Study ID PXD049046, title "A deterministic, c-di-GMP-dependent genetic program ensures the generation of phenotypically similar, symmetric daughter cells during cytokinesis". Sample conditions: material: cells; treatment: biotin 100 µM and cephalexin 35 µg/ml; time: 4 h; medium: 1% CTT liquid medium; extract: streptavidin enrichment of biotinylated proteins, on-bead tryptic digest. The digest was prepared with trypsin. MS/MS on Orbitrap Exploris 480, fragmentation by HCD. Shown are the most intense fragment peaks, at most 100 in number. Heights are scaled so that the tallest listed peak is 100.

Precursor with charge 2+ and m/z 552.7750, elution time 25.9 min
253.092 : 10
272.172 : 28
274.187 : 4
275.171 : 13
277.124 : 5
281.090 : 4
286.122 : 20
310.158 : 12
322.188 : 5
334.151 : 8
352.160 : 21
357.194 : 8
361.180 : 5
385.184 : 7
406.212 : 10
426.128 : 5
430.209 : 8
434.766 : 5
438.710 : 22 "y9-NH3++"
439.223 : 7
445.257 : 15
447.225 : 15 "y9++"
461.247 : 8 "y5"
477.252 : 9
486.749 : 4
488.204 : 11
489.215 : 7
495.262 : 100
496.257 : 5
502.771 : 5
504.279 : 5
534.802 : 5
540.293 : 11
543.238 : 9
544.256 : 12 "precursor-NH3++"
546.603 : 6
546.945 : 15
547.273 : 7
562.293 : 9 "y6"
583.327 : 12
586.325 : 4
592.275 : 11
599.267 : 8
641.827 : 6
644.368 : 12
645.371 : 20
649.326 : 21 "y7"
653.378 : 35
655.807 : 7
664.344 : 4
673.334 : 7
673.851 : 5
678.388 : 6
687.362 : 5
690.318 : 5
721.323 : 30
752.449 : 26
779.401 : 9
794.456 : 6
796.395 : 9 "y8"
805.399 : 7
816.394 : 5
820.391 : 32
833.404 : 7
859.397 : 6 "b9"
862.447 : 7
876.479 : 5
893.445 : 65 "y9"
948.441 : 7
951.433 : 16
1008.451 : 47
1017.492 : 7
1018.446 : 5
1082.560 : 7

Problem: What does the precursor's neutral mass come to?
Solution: The value is 1103.535 Da, the product of (m/z − 1.00728) and 2.

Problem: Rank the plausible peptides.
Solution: PNPFSTASGAR (secure, 99%)

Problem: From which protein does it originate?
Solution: Non-ribosomal peptide synthetase (MXAN_3618, Q1D6B8), residues 1942 to 1952.

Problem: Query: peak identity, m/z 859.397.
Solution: m/z 859.397 represents b9, namely the first 9 residues (PNPFSTASG), charge 1+.

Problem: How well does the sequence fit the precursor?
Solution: Compared with the calculated m/z (552.7753), the error amounts to -0.5 ppm.